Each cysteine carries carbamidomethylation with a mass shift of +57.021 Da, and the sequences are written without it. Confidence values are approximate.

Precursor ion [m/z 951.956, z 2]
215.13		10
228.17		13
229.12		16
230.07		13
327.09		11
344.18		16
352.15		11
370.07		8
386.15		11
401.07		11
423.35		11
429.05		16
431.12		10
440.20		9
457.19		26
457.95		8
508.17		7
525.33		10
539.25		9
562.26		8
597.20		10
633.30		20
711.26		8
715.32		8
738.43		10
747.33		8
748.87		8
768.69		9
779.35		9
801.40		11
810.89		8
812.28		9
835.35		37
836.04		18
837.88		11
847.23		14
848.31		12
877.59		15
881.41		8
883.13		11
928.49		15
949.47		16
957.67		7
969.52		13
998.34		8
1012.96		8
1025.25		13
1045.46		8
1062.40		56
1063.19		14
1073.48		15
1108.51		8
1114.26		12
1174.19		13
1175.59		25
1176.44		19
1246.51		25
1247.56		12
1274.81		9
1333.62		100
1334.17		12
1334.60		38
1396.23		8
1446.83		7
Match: INNDISAINISDAEEER
Confidence: almost certain, 99%
Modifications: none
Elemental formula: C77H127N23O33
Intensity explained: 40%
Bonds covered: 9 of 16
Organism: Trichodesmium erythraeum
Measured neutral mass: 1901.897 Da
Peaks accounted for:
215.13		10 ?
228.17		13 b2
229.12		16 ?
230.07		13 ?
327.09		11 ?
344.18		16 ?
352.15		11 ?
370.07		8 ?
386.15		11 ?
401.07		11 ?
423.35		11 ?
429.05		16 ?
431.12		10 ?
440.20		9 b4-NH3
457.19		26 b4
457.95		8 ?
508.17		7 ?
525.33		10 ?
539.25		9 ?
562.26		8 y4
597.20		10 ?
633.30		20 y5
711.26		8 b7-NH3
715.32		8 ?
738.43		10 ?
747.33		8 ?
748.87		8 ?
768.69		9 ?
779.35		9 ?
801.40		11 ?
810.89		8 ?
812.28		9 ?
835.35		37 y7
836.04		18 ?
837.88		11 ?
847.23		14 ?
848.31		12 ?
877.59		15 ?
881.41		8 ?
883.13		11 ?
928.49		15 ?
949.47		16 ?
957.67		7 ?
969.52		13 ?
998.34		8 ?
1012.96		8 ?
1025.25		13 ?
1045.46		8 y9-NH3
1062.40		56 y9
1063.19		14 ?
1073.48		15 ?
1108.51		8 ?
1114.26		12 ?
1174.19		13 ?
1175.59		25 y10
1176.44		19 y10 iso1
1246.51		25 y11
1247.56		12 y11 iso1
1274.81		9 ?
1333.62		100 y12
1334.17		12 ?
1334.60		38 ?
1396.23		8 ?
1446.83		7 y13

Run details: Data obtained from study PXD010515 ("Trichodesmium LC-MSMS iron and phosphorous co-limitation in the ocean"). Organism: Trichodesmium erythraeum IMS101. Sample details: strain: IMS101. Protease: trypsin. The data come from Orbitrap Fusion. Expect fragment mass errors of up to 0.5 m/z.